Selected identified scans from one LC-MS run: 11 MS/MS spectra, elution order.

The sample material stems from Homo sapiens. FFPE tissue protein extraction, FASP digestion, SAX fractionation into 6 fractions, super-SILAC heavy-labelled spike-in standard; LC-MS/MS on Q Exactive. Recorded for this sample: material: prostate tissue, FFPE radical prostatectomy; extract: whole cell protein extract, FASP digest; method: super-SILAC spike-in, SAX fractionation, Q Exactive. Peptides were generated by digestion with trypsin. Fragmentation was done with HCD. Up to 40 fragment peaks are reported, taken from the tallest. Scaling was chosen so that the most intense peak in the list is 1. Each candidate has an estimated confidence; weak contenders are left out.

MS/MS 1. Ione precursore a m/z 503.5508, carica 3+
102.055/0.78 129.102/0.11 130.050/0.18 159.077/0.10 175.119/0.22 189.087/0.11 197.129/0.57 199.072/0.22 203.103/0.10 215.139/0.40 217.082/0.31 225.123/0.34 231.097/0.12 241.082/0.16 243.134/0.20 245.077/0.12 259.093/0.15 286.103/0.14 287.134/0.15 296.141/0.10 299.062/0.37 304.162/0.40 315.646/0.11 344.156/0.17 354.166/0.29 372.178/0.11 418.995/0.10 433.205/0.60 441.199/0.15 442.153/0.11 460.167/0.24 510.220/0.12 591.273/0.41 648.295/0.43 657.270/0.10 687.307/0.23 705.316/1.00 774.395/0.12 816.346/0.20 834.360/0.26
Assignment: ELESSEEGGSAEER
Certainty: 99%
Alternatives: nothing close
Peak assignments: 102.055 [a1+]; 159.077 [int. SA]; 175.119 [y1+]; 189.087 [int. ES-CO]; 199.072 [int. ES-H2O]; 215.139 [a2+]; 217.082 [int. ES]; 225.123 [b2-H2O+]; 231.097 [int. EE-CO]; 241.082 [int. EE-H2O]; 243.134 [b2+]; 259.093 [int. EE]; 287.134 [y2-NH3+]; 296.141 [y5++]; 304.162 [y2+]; 315.646 [y6-H2O++]; 344.156 [y7-H2O++]; 354.166 [b3-H2O+]; 372.178 [b3+]; 433.205 [y3+]; 441.199 [b4-H2O+]; 591.273 [y5+]; 648.295 [y6+]; 657.270 [b6-H2O+]; 687.307 [y7-H2O+]; 705.316 [y7+]; 816.346 [y8-H2O+]; 834.360 [y8+]

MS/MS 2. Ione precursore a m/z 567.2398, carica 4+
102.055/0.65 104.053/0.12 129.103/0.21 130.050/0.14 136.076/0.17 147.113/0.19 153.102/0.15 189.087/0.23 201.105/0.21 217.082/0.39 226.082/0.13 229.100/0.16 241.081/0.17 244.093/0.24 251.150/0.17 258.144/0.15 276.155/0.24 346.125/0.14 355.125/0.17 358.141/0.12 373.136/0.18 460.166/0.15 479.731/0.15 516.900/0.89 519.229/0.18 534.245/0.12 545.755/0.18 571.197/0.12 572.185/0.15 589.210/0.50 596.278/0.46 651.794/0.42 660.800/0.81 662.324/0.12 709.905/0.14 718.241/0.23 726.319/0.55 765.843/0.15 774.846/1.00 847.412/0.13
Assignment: SEENEEPMETDQNAKEEEK
Certainty: 99%
Alternatives: nothing close
Peak assignments: 102.055 [immonium E]; 104.053 [immonium M]; 129.103 [y1-H2O+]; 147.113 [y1+]; 189.087 [a2+]; 201.105 [int. PM-CO]; 217.082 [b2+]; 226.082 [int. EN-H2O]; 229.100 [int. PM]; 244.093 [int. EN]; 258.144 [y2-H2O+]; 276.155 [y2+]; 346.125 [b3+]; 355.125 [int. EEN-H2O]; 358.141 [int. EPM]; 373.136 [int. EEN]; 460.166 [b4+]; 479.731 [y8-NH3++]; 516.900 [y13+++]; 534.245 [y4+]; 545.755 [y9++]; 571.197 [b5-H2O+]; 572.185 [b5-NH3+]; 589.210 [b5+]; 596.278 [y10++]; 651.794 [y11-H2O++]; 660.800 [y11++]; 726.319 [y12++]; 765.843 [y13-H2O++]; 774.846 [y13++]; 847.412 [y7+]

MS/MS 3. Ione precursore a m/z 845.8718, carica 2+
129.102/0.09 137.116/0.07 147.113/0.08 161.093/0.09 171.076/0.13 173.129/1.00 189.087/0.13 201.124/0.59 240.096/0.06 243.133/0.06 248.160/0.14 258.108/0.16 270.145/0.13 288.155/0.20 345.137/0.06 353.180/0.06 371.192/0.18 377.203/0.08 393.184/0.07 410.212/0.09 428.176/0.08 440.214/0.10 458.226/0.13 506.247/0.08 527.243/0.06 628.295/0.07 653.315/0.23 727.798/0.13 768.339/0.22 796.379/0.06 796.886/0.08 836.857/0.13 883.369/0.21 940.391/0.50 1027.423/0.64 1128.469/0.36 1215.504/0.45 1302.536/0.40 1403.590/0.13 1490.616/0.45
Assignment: TVSTSSTSGN[+0.9840]DFEETK
Certainty: 99%
Alternatives: nothing close
Peak assignments: 129.102 [y1-H2O+]; 147.113 [y1+]; 161.093 [int. ST-CO]; 171.076 [int. ST-H2O]; 173.129 [a2+]; 189.087 [int. ST]; 201.124 [b2+]; 248.160 [y2+]; 270.145 [b3-H2O+]; 288.155 [b3+]; 371.192 [b4-H2O+]; 377.203 [y3+]; 458.226 [b5-H2O+]; 506.247 [y4+]; 653.315 [y5+]; 768.339 [y6+]; 836.857 [parent-H2O++]; 883.369 [y7+]; 940.391 [y8+]; 1027.423 [y9+]; 1128.469 [y10+]; 1215.504 [y11+]; 1302.536 [y12+]; 1403.590 [y13+]; 1490.616 [y14+]

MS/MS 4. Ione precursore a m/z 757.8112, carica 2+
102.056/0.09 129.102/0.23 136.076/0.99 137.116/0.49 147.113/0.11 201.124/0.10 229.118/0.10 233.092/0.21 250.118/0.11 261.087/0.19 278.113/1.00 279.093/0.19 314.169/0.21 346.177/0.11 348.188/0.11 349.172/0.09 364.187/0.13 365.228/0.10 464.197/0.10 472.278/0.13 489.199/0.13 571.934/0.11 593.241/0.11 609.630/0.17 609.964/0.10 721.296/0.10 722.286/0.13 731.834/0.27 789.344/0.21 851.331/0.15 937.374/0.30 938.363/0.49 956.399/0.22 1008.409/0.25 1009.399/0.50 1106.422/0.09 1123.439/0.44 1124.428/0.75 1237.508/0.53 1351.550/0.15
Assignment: YNLDASEEEDSN[+0.9840]K
Certainty: 99%
Alternatives: nothing close
Peak assignments: 102.056 [immonium E]; 129.102 [y1-H2O+]; 136.076 [immonium Y]; 147.113 [y1+]; 201.124 [int. LD-CO]; 229.118 [int. LD]; 250.118 [a2+]; 261.087 [b2-NH3+]; 278.113 [b2+]; 349.172 [y3+]; 464.197 [y4+]; 489.199 [b4-NH3+]; 593.241 [y5+]; 722.286 [y6+]; 851.331 [y7+]; 938.363 [y8+]; 1009.399 [y9+]; 1106.422 [y10-H2O+]; 1124.428 [y10+]; 1237.508 [y11+]; 1351.550 [y12+]

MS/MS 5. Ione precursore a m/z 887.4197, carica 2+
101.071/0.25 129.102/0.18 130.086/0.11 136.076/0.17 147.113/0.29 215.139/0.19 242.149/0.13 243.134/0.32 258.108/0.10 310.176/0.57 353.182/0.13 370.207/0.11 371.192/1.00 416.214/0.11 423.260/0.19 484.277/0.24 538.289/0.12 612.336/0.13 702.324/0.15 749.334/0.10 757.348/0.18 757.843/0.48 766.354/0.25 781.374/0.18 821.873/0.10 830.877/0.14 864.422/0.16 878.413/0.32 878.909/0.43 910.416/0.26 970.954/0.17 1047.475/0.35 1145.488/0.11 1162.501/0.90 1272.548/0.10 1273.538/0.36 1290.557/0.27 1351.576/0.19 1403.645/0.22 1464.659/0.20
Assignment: IEQLQN[+0.9840]HENEDIYK
Certainty: 99%
Alternatives: nothing close
Peak assignments: 101.071 [immonium Q]; 129.102 [y1-H2O+]; 130.086 [y1-NH3+]; 136.076 [immonium Y]; 147.113 [y1+]; 215.139 [a2+]; 242.149 [int. QL]; 243.134 [b2+]; 258.108 [int. EQ]; 310.176 [y2+]; 353.182 [b3-H2O+]; 370.207 [int. QLQ]; 371.192 [b3+]; 423.260 [y3+]; 484.277 [b4+]; 538.289 [y4+]; 612.336 [b5+]; 702.324 [y11++]; 757.348 [y12-H2O++]; 757.843 [y12-NH3++]; 766.354 [y12++]; 781.374 [y6+]; 821.873 [y13-H2O++]; 830.877 [y13++]; 864.422 [b7+]; 878.413 [parent-H2O++]; 878.909 [parent-NH3++]; 910.416 [y7+]; 1047.475 [y8+]; 1162.501 [y9+]; 1272.548 [y10-H2O+]; 1273.538 [y10-NH3+]; 1290.557 [y10+]; 1351.576 [b11+]; 1403.645 [y11+]; 1464.659 [b12+]

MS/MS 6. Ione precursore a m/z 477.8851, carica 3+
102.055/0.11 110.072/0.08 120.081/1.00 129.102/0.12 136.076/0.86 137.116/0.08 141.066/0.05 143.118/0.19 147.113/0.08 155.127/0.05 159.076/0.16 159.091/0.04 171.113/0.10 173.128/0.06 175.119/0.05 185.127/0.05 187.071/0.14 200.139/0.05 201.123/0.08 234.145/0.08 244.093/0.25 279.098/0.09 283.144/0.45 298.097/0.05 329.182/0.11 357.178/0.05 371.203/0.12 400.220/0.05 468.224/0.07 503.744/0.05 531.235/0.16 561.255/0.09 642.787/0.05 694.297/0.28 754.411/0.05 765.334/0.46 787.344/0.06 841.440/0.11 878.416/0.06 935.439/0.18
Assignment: FYN[+0.9840]AGLAYC[+57.0215]HSK
Certainty: 99%
Alternatives: nothing close
Peak assignments: 110.072 [immonium H]; 120.081 [immonium F]; 129.102 [y1-H2O+]; 136.076 [immonium Y]; 143.118 [int. GL-CO]; 147.113 [y1+]; 159.076 [int. N[+0.9840]A-CO]; 171.113 [int. GL]; 185.127 [int. LA]; 187.071 [int. N[+0.9840]A]; 234.145 [y2+]; 244.093 [int. N[+0.9840]AG]; 279.098 [int. YN[+0.9840]]; 283.144 [a2+]; 298.097 [int. C[+57.0215]H]; 357.178 [int. N[+0.9840]AGL]; 371.203 [y3+]; 468.224 [y8++]; 503.744 [y9++]; 531.235 [y4+]; 561.255 [y10++]; 642.787 [y11++]; 694.297 [y5+]; 765.334 [y6+]; 878.416 [y7+]; 935.439 [y8+]

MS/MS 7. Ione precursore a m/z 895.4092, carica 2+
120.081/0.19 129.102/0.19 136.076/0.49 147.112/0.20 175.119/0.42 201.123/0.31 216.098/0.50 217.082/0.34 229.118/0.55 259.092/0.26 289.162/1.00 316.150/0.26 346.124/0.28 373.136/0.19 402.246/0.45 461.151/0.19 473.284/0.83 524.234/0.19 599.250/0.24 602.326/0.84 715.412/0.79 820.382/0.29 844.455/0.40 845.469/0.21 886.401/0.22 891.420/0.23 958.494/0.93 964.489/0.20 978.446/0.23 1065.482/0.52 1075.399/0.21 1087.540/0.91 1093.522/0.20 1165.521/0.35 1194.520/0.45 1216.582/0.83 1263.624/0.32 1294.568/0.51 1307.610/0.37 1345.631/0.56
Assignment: IDSEEEENELEAINR
Certainty: 99%
Alternatives: nothing close
Peak assignments: 175.119 [y1+]; 201.123 [a2+]; 217.082 [int. SE]; 229.118 [b2+]; 259.092 [int. EE]; 289.162 [y2+]; 316.150 [b3+]; 346.124 [int. SEE]; 373.136 [int. EEN]; 402.246 [y3+]; 461.151 [int. DSEE]; 473.284 [y4+]; 602.326 [y5+]; 715.412 [y6+]; 844.455 [y7+]; 886.401 [parent-H2O++]; 958.494 [y8+]; 1075.399 [b9+]; 1087.540 [y9+]; 1216.582 [y10+]; 1345.631 [y11+]

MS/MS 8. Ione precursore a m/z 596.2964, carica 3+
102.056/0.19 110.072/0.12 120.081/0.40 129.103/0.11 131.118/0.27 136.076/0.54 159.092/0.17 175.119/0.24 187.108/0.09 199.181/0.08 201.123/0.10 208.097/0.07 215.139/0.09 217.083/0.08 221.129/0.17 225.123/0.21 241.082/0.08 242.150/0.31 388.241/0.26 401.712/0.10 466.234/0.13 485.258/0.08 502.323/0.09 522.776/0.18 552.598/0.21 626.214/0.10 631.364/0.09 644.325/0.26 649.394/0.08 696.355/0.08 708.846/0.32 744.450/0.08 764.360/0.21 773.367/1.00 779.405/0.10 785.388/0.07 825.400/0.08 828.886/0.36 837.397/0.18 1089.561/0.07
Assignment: LQEEGWLEGELN[+0.9840]GRR
Certainty: 99%
Alternatives: nothing close
Peak assignments: 102.056 [immonium E]; 159.092 [immonium W]; 175.119 [y1+]; 225.123 [b2-NH3+]; 242.150 [b2+]; 388.241 [y3+]; 401.712 [y7++]; 466.234 [y8++]; 485.258 [y4-H2O+]; 522.776 [y9++]; 644.325 [y11++]; 708.846 [y12++]; 764.360 [y13-H2O++]; 773.367 [y13++]; 785.388 [y7-NH3+]; 828.886 [y14-NH3++]; 837.397 [y14++]

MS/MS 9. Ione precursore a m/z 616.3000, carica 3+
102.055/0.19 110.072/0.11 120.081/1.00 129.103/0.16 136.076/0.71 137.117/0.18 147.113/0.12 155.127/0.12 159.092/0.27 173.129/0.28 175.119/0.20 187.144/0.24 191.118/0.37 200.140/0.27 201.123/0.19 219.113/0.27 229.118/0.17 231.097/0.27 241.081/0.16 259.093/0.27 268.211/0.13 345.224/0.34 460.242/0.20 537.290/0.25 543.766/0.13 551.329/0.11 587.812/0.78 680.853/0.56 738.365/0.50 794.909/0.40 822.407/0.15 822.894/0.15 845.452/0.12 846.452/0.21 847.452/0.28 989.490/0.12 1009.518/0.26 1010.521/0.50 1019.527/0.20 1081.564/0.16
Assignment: EELDWTTNELRN[+0.9840]GLR
Certainty: 85%
Alternatives: EELDWTTN[+0.9840]ELRNGLR (5%)
Peak assignments (first sequence): 102.055 [a1+]; 159.092 [immonium W]; 175.119 [y1+]; 231.097 [a2+]; 241.081 [b2-H2O+]; 259.093 [b2+]; 345.224 [y3+]; 537.290 [y9++]; 587.812 [y10++]; 680.853 [y11++]; 738.365 [y12++]; 794.909 [y13++]

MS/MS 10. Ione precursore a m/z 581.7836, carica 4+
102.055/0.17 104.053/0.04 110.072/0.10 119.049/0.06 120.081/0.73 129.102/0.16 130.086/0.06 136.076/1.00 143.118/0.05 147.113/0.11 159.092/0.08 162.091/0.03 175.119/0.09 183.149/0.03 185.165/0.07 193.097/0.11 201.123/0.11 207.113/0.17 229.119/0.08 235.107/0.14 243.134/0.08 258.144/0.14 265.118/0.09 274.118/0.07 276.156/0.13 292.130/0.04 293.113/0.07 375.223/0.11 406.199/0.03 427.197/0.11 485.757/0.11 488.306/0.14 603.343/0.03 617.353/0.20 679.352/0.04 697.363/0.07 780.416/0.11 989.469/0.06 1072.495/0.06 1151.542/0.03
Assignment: FSGYPLYHSVYETYELVEK
Certainty: 99%
Alternatives: nothing close
Peak assignments: 102.055 [immonium E]; 110.072 [immonium H]; 120.081 [immonium F]; 129.102 [y1-H2O+]; 130.086 [y1-NH3+]; 136.076 [immonium Y]; 147.113 [y1+]; 201.123 [int. VE-CO]; 207.113 [a2+]; 229.119 [int. VE]; 235.107 [b2+]; 243.134 [int. EL]; 258.144 [y2-H2O+]; 265.118 [int. TY]; 274.118 [b3-H2O+]; 276.156 [y2+]; 292.130 [b3+]; 293.113 [int. YE]; 375.223 [y3+]; 406.199 [int. YEL]; 488.306 [y4+]; 617.353 [y5+]; 697.363 [int. PLYHSV]; 780.416 [y6+]; 1151.542 [b10+]

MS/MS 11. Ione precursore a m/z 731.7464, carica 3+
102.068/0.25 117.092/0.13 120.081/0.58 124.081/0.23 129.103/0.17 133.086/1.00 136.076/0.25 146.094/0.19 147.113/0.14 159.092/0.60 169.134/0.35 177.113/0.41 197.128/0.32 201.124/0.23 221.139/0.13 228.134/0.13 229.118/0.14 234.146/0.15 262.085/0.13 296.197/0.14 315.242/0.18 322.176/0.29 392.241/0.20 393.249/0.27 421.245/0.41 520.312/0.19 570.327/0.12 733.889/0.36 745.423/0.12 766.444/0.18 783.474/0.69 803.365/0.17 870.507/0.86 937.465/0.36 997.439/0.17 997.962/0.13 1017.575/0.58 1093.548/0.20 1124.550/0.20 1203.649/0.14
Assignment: [-17.0265]-QIPVVGSVLNWFSPVQALQK
Certainty: 90%
Alternatives: nothing close
Peak assignments: 120.081 [immonium F]; 129.103 [y1-H2O+]; 147.113 [y1+]; 159.092 [immonium W]; 197.128 [a2+]; 228.134 [int. LN]; 296.197 [int. PVV]; 322.176 [b3+]; 392.241 [y7++]; 393.249 [a4+]; 421.245 [b4+]; 520.312 [b5+]; 570.327 [y5-NH3+]; 745.423 [b8-H2O+]; 766.444 [y7-NH3+]; 783.474 [y7+]; 870.507 [y8+]; 1017.575 [y9+]; 1203.649 [y10+]